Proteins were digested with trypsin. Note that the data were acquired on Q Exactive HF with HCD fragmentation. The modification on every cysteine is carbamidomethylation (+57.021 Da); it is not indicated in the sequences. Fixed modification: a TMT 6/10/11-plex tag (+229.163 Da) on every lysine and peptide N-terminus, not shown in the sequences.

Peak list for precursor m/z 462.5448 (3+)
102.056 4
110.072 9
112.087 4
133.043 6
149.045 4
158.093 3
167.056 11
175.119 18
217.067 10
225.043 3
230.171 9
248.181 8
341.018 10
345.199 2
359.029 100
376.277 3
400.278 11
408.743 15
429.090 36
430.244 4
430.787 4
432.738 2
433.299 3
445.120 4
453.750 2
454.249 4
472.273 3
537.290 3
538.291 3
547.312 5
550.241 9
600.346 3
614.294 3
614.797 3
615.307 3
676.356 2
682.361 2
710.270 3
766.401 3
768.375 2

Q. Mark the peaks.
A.
- E immonium, 102.06
- R-NH3 immonium, 112.09
- C(cam) immonium, 133.04
- y1-NH3, 158.09
- y1, 175.12
- tag ion, 230.17
- b2, 400.28
- b3, 547.31
- y4, 550.24
- b4, 676.36
- y5, 710.27

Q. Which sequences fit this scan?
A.
1) VAM[+15.9949]ECSCQR, firm

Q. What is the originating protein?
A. Cartilage intermediate layer protein (Cilp, A0ABK0LIQ2), residues 476 to 484.

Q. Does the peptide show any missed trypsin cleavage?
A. No, none.

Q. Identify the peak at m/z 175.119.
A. Identity of m/z 175.119: y1 - the last residue (R), charge 1+.

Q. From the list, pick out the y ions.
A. y1, y4 and y5.